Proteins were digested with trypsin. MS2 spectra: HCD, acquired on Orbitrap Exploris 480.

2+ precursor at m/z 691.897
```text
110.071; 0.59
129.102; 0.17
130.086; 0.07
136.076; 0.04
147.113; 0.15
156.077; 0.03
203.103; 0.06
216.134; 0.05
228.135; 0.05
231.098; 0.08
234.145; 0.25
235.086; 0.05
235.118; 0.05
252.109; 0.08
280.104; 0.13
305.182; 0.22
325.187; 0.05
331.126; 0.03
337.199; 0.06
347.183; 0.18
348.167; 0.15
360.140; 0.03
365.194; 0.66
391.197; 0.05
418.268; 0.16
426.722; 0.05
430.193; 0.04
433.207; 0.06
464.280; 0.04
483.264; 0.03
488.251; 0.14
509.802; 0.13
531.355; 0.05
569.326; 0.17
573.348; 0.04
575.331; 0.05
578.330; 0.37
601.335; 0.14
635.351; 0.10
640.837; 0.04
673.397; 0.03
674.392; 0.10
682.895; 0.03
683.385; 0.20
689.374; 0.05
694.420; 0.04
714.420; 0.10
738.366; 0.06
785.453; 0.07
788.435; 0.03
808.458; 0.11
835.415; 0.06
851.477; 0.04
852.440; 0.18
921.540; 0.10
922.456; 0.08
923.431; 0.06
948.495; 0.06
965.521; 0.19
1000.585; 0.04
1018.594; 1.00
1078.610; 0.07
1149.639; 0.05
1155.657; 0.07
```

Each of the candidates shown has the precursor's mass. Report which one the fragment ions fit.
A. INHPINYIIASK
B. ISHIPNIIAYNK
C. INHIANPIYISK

The answer is A. Matched b and y ion counts: 23 for A, 2 for B and 11 for C.

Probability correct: 0.99
Peak annotations: 110.071 H immonium; 129.102 y1-H2O; 130.086 y1-NH3; 136.076 Y immonium; 147.113 y1; 216.134 y2-H2O; 228.135 b2; 234.145 y2; 235.118 HP internal; 252.109 NH internal; 305.182 y3; 325.187 PIN internal; 337.199 a3; 347.183 b3-H2O; 348.167 b3-NH3; 365.194 b3; 391.197 INY internal; 418.268 y4; 426.722 b7²⁺; 483.264 b8²⁺; 488.251 PINY internal; 509.802 y9²⁺; 531.355 y5; 569.326 y10-H2O²⁺; 575.331 b5; 578.330 y10²⁺; 601.335 PINYI internal; 635.351 y11²⁺; 682.895 p-H2O²⁺; 683.385 p-NH3²⁺; 689.374 b6; 694.420 y6; 714.420 PINYII internal; 808.458 y7; 835.415 b7-NH3; 852.440 b7; 921.540 y8; 948.495 b8-NH3; 965.521 b8; 1000.585 y9-H2O; 1018.594 y9; 1078.610 b9; 1149.639 b10; 1155.657 y10